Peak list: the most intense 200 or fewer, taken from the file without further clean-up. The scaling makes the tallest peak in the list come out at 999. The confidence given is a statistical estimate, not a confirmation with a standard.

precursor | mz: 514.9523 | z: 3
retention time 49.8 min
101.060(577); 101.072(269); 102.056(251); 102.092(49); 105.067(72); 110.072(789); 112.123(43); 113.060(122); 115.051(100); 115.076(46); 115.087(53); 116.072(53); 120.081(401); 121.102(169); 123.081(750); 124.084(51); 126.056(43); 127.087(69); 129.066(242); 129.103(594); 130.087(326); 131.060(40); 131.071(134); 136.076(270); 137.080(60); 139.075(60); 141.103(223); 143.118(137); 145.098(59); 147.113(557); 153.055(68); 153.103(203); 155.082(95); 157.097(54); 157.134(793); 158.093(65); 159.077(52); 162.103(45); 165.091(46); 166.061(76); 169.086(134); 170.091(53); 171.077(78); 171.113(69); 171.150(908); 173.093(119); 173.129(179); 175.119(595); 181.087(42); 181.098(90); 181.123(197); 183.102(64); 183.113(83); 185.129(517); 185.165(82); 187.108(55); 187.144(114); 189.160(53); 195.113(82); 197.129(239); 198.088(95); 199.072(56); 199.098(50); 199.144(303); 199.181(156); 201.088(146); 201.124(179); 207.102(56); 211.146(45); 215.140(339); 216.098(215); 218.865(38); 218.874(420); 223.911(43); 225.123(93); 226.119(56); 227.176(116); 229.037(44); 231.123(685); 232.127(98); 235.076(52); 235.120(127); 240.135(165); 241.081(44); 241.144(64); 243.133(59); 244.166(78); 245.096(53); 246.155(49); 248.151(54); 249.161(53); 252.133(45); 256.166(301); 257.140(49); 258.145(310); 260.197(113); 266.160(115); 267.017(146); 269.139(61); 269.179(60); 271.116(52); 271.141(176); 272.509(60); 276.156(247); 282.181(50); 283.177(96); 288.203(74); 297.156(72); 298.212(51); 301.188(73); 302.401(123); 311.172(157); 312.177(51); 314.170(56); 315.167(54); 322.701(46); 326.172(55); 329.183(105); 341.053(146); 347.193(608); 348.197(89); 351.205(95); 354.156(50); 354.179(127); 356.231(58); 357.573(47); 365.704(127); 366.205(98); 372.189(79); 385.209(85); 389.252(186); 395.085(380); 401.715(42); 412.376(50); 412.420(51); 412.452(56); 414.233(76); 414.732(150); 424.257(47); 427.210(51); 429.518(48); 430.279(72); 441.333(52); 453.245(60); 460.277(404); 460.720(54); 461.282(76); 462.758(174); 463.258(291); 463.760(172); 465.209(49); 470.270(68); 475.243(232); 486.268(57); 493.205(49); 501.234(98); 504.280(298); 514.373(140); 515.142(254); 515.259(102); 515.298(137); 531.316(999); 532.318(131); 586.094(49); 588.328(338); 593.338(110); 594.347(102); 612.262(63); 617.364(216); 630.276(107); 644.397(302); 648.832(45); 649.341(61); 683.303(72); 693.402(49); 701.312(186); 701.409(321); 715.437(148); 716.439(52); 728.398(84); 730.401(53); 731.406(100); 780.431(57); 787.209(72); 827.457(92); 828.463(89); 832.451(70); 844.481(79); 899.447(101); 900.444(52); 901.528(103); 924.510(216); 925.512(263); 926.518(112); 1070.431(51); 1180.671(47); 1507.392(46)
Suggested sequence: VVK(gg)EEEAIALAEK - 99%
Elemental formula: C67H115N17O24
Precursor error: +3.2 ppm
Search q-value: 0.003
Taxon: Homo sapiens
Precursor neutral mass: 1541.835 Da
Order taken from the database: K3-E5
Interpreted peaks: y(1) at 147.113, y(2) at 276.156, y(3) at 347.193, y(4) at 460.277, y(5) at 531.316, y(5)^2 at 266.160, y(6) at 644.397, y(6)^2 at 322.701, y(7) at 715.437, y(8) at 844.481, b(2) at 199.144, b(7) at 899.447, y(1)-H2O at 129.103, y(1)-NH3 at 130.087, y(2)-H2O at 258.145, y(3)-H2O at 329.183, y(8)-NH3 at 827.457, y(8)-NH3^2 at 414.233, b(3)-NH3 at 424.257, a(2) at 171.150, internal-AIA at 256.166, internal-IAL at 298.212, internal-EAI at 314.170, internal-EAIA at 385.209, internal-K(gg)EE at 501.234, internal-K(gg)EEE at 630.276, Imm-E at 102.056, y(3)+i at 348.197, y(4)+i at 461.282, y(5)+i at 532.318, y(7)+i at 716.439, y(8)-NH3+i at 828.463, b(7)+i at 900.444

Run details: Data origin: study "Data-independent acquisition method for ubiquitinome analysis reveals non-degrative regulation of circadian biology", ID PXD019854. The sample under study is from Homo sapiens. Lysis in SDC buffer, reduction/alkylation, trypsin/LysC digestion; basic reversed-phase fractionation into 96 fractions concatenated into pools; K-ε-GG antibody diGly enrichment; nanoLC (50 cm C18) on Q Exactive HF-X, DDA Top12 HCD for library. The sample: strain: U2OS; material: cells; treatment: MG132 (proteasome inhibitor); dose: 10 µM; time: 4 h; medium: DMEM with 10% fetal bovine serum; extract: diGly (K-ε-GG) antibody enrichment; fraction: pool P1. The sample was digested using trypsin. Fragmentation technique: HCD.